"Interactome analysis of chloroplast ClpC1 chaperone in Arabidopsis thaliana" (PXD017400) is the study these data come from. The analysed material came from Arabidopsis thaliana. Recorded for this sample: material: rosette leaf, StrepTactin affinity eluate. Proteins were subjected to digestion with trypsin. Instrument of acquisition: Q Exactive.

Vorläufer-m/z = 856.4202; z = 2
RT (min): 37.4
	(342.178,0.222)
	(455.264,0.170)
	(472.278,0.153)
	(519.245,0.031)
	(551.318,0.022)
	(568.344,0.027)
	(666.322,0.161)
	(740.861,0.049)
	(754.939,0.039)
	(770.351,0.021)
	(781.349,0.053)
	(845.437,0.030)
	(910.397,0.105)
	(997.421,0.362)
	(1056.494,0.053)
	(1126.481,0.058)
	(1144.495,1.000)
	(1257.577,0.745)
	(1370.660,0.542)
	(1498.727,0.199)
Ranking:
* NVQLIFSEDFGTEGR	99%
Calculated monoisotopic mass: 1710.8213 Da | Backbone bonds with an ion: 9 of 14 | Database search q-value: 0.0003 | Observed mass: 1710.826 Da | Stretches of unproven order: N1-V2, G11-R15
Marked peaks:
	(342.178,0.222) "b(3)"
	(455.264,0.170) "b(4)"
	(472.278,0.153) "n/a"
	(519.245,0.031) "y(5)"
	(551.318,0.022) "b(5)-NH3"
	(568.344,0.027) "b(5)"
	(666.322,0.161) "y(6)"
	(740.861,0.049) "y(13)-H2O²⁺"
	(754.939,0.039) "n/a"
	(770.351,0.021) "n/a"
	(781.349,0.053) "y(7)"
	(845.437,0.030) "n/a"
	(910.397,0.105) "y(8)"
	(997.421,0.362) "y(9)"
	(1056.494,0.053) "n/a"
	(1126.481,0.058) "y(10)-H2O"
	(1144.495,1.000) "y(10)"
	(1257.577,0.745) "y(11)"
	(1370.660,0.542) "y(12)"
	(1498.727,0.199) "y(13)"